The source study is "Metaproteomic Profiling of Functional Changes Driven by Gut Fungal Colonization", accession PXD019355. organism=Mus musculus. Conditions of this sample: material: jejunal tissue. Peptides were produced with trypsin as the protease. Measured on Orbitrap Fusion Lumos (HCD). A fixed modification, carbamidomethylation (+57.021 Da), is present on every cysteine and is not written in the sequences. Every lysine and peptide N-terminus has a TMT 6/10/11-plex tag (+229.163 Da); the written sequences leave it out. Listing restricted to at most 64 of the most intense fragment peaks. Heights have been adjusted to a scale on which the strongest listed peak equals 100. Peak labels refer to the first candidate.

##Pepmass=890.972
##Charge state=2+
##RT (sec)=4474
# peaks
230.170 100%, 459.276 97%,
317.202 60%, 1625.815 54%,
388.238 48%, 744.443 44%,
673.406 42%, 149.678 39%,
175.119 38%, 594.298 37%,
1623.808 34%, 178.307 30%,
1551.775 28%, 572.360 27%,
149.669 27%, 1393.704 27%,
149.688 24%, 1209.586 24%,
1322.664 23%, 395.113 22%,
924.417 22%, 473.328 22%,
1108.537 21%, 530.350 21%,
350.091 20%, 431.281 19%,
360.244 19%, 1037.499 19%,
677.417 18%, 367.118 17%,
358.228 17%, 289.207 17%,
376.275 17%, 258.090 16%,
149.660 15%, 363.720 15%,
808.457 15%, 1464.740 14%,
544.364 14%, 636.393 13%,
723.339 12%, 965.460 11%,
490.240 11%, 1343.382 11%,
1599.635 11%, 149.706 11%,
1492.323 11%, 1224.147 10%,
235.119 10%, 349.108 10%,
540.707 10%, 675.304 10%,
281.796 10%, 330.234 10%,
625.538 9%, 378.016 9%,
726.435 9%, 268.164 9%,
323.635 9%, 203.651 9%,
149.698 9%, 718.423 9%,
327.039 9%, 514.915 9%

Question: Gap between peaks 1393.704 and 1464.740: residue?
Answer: That is a gap of 71.036, so it matches alanine (A) (residue mass 71.037).

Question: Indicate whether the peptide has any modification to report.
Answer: Modifications to report: none.

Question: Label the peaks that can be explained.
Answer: intact tag = 230.170, b3 = 459.276, b1 = 317.202, b2 = 388.238, b6 = 744.443, b5 = 673.406, y1 = 175.119, y5 = 594.298, b4 = 572.360, y13 = 1393.704, y11 = 1209.586, y12 = 1322.664, y8 = 924.417, y10 = 1108.537, a3 = 431.281, a2 = 360.244, y9 = 1037.499, a1 = 289.207, y14 = 1464.740, a4 = 544.364, y6 = 723.339, y4-17 = 490.240, b6-18 = 726.435

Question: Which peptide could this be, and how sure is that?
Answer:
#1 SAAITALNSESNFAR - very strong

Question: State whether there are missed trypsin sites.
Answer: It has none.